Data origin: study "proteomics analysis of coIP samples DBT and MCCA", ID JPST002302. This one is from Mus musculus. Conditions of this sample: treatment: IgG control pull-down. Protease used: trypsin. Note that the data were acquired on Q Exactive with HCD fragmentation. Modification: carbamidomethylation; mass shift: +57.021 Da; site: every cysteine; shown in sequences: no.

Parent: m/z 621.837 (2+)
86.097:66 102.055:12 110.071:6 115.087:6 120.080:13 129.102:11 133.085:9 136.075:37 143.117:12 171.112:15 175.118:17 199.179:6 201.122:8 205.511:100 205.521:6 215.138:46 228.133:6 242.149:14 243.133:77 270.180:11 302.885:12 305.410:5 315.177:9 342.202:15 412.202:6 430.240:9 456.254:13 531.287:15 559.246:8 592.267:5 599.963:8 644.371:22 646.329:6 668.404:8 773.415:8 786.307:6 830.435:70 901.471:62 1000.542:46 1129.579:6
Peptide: LQ(deam)VAGEITTGPR, very high, 99%
Modified residues: deamidation on Q2 | Theoretical neutral mass: 1241.6616 Da | Matched intensity: 61% | Cleavages seen: 9 of 11 | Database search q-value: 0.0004
Fragment assignments:
y1: 175.118
y4: 430.240
y5: 531.287
y6: 644.371
y7: 773.415
y8: 830.435
y9: 901.471
y10: 1000.542
y11: 1129.579
b2: 243.133
b3: 342.202
a2: 215.138
internal VA-CO: 143.117
internal VA: 171.112
internal VAG: 228.133
L/I immonium: 86.097
E immonium: 102.055